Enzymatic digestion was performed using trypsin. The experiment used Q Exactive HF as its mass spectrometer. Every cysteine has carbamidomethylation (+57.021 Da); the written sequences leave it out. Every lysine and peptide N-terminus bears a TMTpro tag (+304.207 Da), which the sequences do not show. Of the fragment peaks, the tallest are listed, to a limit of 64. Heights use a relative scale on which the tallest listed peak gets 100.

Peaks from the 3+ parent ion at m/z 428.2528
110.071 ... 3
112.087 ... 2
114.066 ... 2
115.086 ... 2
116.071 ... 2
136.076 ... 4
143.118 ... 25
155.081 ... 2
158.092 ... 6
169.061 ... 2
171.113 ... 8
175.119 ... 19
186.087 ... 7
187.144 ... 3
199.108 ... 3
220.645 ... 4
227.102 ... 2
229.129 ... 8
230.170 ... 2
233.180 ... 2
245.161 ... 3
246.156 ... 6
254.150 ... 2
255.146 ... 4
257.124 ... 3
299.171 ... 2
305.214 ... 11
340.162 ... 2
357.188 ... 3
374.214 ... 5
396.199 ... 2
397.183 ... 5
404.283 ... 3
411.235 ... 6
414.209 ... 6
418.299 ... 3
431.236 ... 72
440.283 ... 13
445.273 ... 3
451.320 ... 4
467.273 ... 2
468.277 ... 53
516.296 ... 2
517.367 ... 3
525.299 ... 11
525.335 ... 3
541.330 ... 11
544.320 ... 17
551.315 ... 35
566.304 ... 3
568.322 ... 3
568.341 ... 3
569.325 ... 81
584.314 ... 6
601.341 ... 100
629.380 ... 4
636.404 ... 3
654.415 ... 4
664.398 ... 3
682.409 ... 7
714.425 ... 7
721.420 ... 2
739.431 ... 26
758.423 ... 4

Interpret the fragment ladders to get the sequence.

Charge 3+ and m/z 428.2528 put the neutral mass of the precursor at 1281.737 Da.

y ions, from the C-terminus, starting at water plus a proton (19.018):
y1 175.119: +156.101 = R
y2 246.156: +71.037 = A
y3 374.214: +128.058 = Q
y4 431.236: +57.022 = G
y5 544.320: +113.084 = L/I
y6 601.341: +57.021 = G
y7 714.425: +113.084 = L/I
Intact peptide (MH+) less the final y ion: 568.32 = a gap that may be T + Y, after taking off the terminal +304.21 (this step gives no order)

b ladder from the N-terminus, baseline proton = 1.007:
b1 468.277: +467.270 = Y with the terminal +304.21
b2 569.325: +101.048 = T
b3 682.409: +113.084 = L/I
b4 739.431: +57.022 = G

The match is YTIGLGQAR (calculated mass 1281.737 Da). Telling L from I takes more than these masses.

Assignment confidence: firm, 99%
Ion assignments: 175.119 = y1 +R | 246.156 = y2 +A | 374.214 = y3 +Q | 431.236 = y4 +G | 544.320 = y5 +L | 601.341 = y6 +G | 714.425 = y7 +I | 468.277 = b1 +Y | 569.325 = b2 +T | 682.409 = b3 +I | 739.431 = b4 +G | 158.092 = y1-NH3 | 229.129 = y2-NH3 | 357.188 = y3-NH3 | 414.209 = y4-NH3 | 584.314 = y6-NH3 | 551.315 = b2-H2O | 664.398 = b3-H2O | 721.420 = b4-H2O | 440.283 = a1 | 541.330 = a2 | 654.415 = a3 | 143.118 = internal IG-CO | 171.113 = internal IG | 186.087 = internal GQ | 257.124 = internal GQA | 299.171 = internal LGQ | 112.087 = imm. R-NH3 | 136.076 = imm. Y | 305.214 = whole tag